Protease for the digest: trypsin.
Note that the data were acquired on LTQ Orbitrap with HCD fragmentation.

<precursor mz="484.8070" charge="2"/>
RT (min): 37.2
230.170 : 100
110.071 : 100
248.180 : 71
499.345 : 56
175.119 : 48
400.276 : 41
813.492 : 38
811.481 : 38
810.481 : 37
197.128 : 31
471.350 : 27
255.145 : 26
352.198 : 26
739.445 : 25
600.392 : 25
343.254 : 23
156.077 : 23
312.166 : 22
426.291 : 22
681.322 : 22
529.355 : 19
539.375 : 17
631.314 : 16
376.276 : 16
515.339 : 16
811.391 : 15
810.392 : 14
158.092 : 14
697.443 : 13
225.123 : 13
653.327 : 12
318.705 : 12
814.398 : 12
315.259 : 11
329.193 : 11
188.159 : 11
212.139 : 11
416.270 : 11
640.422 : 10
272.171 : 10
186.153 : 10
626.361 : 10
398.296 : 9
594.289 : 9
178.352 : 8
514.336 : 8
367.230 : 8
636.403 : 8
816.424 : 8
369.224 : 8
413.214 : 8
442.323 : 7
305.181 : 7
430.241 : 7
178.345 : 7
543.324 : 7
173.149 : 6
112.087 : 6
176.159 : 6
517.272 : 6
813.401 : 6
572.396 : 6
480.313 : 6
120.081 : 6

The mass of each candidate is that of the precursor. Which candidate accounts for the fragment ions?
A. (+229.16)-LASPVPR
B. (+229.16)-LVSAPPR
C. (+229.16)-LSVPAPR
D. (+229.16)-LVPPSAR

B

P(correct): 90%
Alternative assignments: (+229.16)-PVITGPR - 5%
Identified fragments (best match): 175.119: y1 | 272.171: y2 | 369.224: y3 | 626.361: y6 | 343.254: b1 | 442.323: b2 | 529.355: b3 | 600.392: b4 | 697.443: b5 | 158.092: y1-17 | 255.145: y2-17 | 352.198: y3-17 | 315.259: a1 | 572.396: a4 | 112.087: immonium R-17 | 230.170: intact tag